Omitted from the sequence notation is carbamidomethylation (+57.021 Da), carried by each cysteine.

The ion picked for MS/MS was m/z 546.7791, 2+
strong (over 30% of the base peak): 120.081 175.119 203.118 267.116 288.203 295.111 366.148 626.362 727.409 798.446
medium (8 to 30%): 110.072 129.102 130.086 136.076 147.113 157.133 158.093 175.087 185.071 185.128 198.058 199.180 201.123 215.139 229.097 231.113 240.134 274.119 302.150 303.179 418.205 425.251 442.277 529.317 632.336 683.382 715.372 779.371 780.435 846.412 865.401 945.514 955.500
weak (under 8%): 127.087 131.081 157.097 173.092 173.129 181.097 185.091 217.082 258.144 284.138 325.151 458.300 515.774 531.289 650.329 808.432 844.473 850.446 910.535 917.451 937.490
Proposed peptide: M[Oxidation]FATPSPGIR
Certainty: 0.99
PTMs: oxidation on M1
Intensity explained: 53%
Bond coverage: 7 of 9
Fragment annotation:
* 120.081 = imm. F
* 157.097 = int. PS-CO
* 158.093 = y1-NH3
* 173.092 = int. AT
* 175.119 = y1
* 185.091 = int. PS
* 231.113 = b2-CH4SO
* 267.116 = a2
* 288.203 = y2
* 295.111 = b2
* 302.150 = b3-CH4SO
* 366.148 = b3
* 425.251 = y4-NH3
* 442.277 = y4
* 626.362 = y6
* 727.409 = y7
* 780.435 = y8-H2O
* 798.446 = y8
* 945.514 = y9

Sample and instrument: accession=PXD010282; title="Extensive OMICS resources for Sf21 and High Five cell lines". Species in the dataset: Spodoptera frugiperda and Trichoplusia ni. Recorded for this sample: strain: Sf21; material: cells; extract: tryptic peptides, high pH reversed-phase prefractionated; method: MaxQuant Andromeda peak list, HCD FTMS. The digest was prepared with trypsin. Multiply charged fragments may be listed at their singly charged m/z, since the data were charge-deconvoluted.